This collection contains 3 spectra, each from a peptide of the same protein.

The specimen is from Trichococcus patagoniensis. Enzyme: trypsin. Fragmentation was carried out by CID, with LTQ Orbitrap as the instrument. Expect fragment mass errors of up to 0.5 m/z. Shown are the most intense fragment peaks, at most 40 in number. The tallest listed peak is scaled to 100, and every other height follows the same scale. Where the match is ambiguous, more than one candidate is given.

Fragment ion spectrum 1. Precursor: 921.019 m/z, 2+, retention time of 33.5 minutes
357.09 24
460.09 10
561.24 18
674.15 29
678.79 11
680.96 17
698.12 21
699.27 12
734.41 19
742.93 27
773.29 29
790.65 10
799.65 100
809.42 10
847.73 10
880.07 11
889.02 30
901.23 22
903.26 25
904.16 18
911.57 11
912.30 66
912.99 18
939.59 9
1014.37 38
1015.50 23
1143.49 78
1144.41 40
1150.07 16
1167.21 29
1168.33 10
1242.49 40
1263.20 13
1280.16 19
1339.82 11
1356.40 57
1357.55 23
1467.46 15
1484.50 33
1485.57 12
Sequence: NEIQNVELQVITKGQK (confidence 0.99)
Fragment annotation:
357.09 24 b3+
460.09 10 y4+
561.24 18 y5+
674.15 29 y6+
678.79 11 y12++
680.96 17 b6-NH3+
698.12 21 b6+
699.27 12 b6+ 13C
734.41 19 unassigned
742.93 27 y13++
773.29 29 y7+
790.65 10 unassigned
799.65 100 y14++
809.42 10 unassigned
847.73 10 b15++
880.07 11 unassigned
889.02 30 unassigned
901.23 22 y8+
903.26 25 unassigned
904.16 18 unassigned
911.57 11 parent-H2O++
912.30 66 unassigned
912.99 18 unassigned
939.59 9 unassigned
1014.37 38 y9+
1015.50 23 y9+ 13C
1143.49 78 y10+
1144.41 40 y10+ 13C
1150.07 16 unassigned
1167.21 29 b10+
1168.33 10 b10+ 13C
1242.49 40 y11+
1263.20 13 unassigned
1280.16 19 unassigned
1339.82 11 unassigned
1356.40 57 y12+
1357.55 23 y12+ 13C
1467.46 15 unassigned
1484.50 33 y13+
1485.57 12 y13+ 13C

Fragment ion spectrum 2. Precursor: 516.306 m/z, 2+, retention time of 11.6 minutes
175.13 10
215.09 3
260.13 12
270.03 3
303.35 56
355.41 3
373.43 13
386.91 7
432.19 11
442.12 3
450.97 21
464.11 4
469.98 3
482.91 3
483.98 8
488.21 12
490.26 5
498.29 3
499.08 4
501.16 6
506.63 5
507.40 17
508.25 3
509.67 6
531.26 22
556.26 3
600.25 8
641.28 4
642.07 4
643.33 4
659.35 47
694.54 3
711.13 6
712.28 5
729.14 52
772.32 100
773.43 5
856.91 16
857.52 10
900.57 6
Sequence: MKLQVEKR (confidence 0.99)
Fragment annotation:
175.13 10 y1+
215.09 3 unassigned
260.13 12 b2+
270.03 3 unassigned
303.35 56 y2+
355.41 3 unassigned
373.43 13 b3+
386.91 7 y6++
432.19 11 y3+
442.12 3 unassigned
450.97 21 y7++
464.11 4 unassigned
469.98 3 unassigned
482.91 3 unassigned
483.98 8 unassigned
488.21 12 unassigned
490.26 5 unassigned
498.29 3 unassigned
499.08 4 unassigned
501.16 6 b4+
506.63 5 unassigned
507.40 17 parent-H2O++
508.25 3 unassigned
509.67 6 unassigned
531.26 22 y4+
556.26 3 unassigned
600.25 8 b5+
641.28 4 y5-H2O+
642.07 4 unassigned
643.33 4 unassigned
659.35 47 y5+
694.54 3 unassigned
711.13 6 unassigned
712.28 5 unassigned
729.14 52 b6+
772.32 100 y6+
773.43 5 y6+ 13C
856.91 16 unassigned
857.52 10 b7+
900.57 6 y7+

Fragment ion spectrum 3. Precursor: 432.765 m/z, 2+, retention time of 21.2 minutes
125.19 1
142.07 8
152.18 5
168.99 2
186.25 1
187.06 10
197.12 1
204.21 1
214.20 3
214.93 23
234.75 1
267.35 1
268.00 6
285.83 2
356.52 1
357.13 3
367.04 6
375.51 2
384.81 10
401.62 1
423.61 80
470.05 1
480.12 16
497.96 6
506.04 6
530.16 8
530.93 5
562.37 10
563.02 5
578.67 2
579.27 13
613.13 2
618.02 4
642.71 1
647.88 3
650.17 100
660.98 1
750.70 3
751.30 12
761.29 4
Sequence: LTAVIYGK (confidence 0.99)
Fragment annotation:
125.19 1 unassigned
142.07 8 unassigned
152.18 5 unassigned
168.99 2 unassigned
186.25 1 unassigned
187.06 10 a2+
197.12 1 unassigned
204.21 1 unassigned
214.20 3 unassigned
214.93 23 b2+
234.75 1 unassigned
267.35 1 unassigned
268.00 6 b3-H2O+
285.83 2 b3+
356.52 1 unassigned
357.13 3 a4+
367.04 6 unassigned
375.51 2 unassigned
384.81 10 b4+
401.62 1 unassigned
423.61 80 parent-H2O++
470.05 1 unassigned
480.12 16 y4+
497.96 6 unassigned
506.04 6 unassigned
530.16 8 unassigned
530.93 5 unassigned
562.37 10 unassigned
563.02 5 unassigned
578.67 2 unassigned
579.27 13 y5+
613.13 2 unassigned
618.02 4 unassigned
642.71 1 unassigned
647.88 3 unassigned
650.17 100 y6+
660.98 1 unassigned
750.70 3 unassigned
751.30 12 y7+
761.29 4 unassigned

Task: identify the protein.
Large ribosomal subunit protein bL25 (rplY, A0A2T5IE17).

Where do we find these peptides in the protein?
MKLQVEKR (1-8), LTAVIYGK (25-32), NEIQNVELQVITKGQK (83-98).

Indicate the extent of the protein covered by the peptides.
32 out of 198 residues (16%).